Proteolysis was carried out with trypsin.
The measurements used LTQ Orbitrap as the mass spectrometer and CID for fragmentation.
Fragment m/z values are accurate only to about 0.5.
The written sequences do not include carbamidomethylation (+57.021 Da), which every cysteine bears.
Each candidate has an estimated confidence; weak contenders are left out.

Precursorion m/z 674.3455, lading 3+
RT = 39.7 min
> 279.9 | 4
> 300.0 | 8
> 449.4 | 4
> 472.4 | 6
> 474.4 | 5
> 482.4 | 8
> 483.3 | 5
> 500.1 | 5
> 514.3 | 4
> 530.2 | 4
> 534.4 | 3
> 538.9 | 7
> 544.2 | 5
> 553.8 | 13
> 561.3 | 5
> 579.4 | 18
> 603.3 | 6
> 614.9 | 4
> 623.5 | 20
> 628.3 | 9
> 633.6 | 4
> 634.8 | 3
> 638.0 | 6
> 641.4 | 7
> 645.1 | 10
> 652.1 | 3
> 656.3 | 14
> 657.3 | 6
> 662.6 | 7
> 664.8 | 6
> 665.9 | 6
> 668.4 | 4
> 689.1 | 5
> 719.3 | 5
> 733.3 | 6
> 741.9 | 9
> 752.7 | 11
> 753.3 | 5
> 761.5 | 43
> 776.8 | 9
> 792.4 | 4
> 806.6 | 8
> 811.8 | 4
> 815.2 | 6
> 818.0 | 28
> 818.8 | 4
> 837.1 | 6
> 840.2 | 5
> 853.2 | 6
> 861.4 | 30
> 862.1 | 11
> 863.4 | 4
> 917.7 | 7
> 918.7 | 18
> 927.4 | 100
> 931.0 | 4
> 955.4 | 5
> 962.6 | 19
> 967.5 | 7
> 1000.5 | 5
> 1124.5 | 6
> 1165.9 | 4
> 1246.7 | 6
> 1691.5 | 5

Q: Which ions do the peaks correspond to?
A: 300.0 -> b3; 482.4 -> b5-H2O; 561.3 -> y4-H2O; 579.4 -> y4; 623.5 -> y10++; 752.7 -> y12-H2O++; 761.5 -> y12++; 776.8 -> b7; 806.6 -> y6; 818.0 -> y13++; 861.4 -> y14++; 863.4 -> b8; 927.4 -> y15++; 962.6 -> y16++

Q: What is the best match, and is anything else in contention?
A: PAMSLYLSTNHQVAWFR
Certainty: secure